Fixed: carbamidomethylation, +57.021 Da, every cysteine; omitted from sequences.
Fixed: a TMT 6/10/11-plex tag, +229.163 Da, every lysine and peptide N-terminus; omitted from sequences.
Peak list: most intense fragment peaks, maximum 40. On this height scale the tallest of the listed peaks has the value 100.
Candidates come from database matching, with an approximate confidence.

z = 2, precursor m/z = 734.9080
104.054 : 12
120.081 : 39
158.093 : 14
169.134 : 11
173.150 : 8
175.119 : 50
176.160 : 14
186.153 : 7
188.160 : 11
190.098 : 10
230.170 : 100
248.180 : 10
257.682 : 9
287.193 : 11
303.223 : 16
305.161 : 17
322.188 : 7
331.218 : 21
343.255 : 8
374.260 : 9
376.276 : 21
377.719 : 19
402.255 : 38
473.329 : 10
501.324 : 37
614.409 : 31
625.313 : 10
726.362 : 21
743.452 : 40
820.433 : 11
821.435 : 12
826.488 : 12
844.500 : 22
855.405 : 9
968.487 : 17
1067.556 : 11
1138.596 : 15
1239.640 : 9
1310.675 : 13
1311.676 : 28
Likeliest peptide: TAVLETMTAFR 0.99
Modified residues: only the fixed ones | Formula: C62[13C]4H110N15[15N]O19S | Theoretical neutral mass: 1467.7958 Da | Cleavages seen: 8 of 10 | Source protein: Delta-aminolevulinic acid dehydratase (Alad, P10518) | Residues: 298-308 | Species: Mus musculus | Measured neutral mass: 1467.801 Da
Assignments:
y1 +R 175.119
y2 +F 322.188
y5 +MTA 625.313
y6 +T 726.362
y7 +E 855.405
y8 +L 968.487
y9 +V 1067.556
y10 +A 1138.596
b1 +T 331.218
b2 +A 402.255
b3 +V 501.324
b4 +L 614.409
b5 +E 743.452
b6 +T 844.500
y1-NH3 158.093
y2-NH3 305.161
b6-H2O 826.488
a1 303.223
a2 374.260
a3 473.329
Imm-M 104.054
Imm-F 120.081
whole tag 230.170

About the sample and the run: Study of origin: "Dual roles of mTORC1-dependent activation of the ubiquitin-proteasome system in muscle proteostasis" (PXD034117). Species of origin: Mus musculus. The sample: material: skeletal muscle. The digesting enzyme was trypsin. Tandem mass spectra were obtained on Q Exactive HF.